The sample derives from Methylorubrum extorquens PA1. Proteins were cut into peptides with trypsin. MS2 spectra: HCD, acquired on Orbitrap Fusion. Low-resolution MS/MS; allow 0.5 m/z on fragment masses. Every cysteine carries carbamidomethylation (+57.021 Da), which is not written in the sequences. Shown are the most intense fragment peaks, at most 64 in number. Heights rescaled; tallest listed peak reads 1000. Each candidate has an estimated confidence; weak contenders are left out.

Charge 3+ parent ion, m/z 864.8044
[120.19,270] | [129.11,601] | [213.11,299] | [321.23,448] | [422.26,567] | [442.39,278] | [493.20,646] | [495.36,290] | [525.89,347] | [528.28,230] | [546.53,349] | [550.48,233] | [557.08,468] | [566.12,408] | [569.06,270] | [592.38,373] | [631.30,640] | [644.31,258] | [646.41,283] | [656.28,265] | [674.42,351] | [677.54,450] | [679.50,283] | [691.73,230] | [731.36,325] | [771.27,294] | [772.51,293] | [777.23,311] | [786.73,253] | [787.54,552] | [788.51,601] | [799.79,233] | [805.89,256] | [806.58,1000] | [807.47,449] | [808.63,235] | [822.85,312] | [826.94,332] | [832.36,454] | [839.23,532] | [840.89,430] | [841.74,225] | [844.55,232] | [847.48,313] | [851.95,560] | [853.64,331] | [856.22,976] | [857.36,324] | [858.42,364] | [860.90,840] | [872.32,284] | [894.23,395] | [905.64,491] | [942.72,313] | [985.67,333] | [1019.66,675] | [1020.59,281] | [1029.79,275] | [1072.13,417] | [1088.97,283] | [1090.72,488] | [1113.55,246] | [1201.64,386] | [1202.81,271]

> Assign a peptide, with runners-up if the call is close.
KIGFEVLIETALGMANVEAIATSSK, 99%

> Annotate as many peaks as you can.
120.19,Imm-F
129.11,y1-H2O
321.23,y3
422.26,y4
493.20,y5
566.12,b10 2+
646.41,a6
674.42,b6
677.54,y7
787.54,b7 or b15 2+
806.58,y8
807.47,y8 13C
844.55,b16 2+
894.23,b17 2+
905.64,y9
1019.66,y10
1020.59,y10 13C
1029.79,b9
1090.72,y11
1201.64,b11
1202.81,b11 13C

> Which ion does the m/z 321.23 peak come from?
m/z 321.23 is due to y3, that is, the last 3 residues (SSK), charge 1+.